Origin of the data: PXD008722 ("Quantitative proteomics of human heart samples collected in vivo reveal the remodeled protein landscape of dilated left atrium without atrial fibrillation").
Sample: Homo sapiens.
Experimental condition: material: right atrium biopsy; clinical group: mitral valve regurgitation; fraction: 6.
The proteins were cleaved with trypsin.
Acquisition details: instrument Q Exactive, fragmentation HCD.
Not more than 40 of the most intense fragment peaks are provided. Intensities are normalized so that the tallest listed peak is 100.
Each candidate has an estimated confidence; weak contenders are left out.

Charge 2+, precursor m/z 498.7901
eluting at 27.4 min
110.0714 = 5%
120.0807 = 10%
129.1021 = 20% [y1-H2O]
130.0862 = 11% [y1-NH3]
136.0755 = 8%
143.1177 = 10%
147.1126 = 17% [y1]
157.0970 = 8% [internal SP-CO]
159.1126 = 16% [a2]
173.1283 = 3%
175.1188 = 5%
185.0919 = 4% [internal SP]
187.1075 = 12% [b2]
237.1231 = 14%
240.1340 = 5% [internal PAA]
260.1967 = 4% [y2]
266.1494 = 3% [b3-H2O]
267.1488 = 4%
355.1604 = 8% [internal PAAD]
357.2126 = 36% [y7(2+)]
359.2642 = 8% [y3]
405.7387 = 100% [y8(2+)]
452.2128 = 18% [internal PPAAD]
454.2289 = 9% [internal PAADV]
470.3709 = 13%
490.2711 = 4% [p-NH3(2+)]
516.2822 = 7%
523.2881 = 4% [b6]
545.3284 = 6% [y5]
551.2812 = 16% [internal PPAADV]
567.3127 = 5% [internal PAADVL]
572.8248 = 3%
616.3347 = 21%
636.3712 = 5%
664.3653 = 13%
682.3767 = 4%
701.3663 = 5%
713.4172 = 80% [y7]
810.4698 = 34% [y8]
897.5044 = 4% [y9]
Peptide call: VSPPAADVLK (prob. 99%)
PTMs: none | Theoretical neutral mass: 995.5651 Da | Intensity explained: 77% | Backbone bonds with an ion: 8 of 9 | Species: Homo sapiens | Observed mass: 995.566 Da | Order not fixed by the main ion series: P4-A5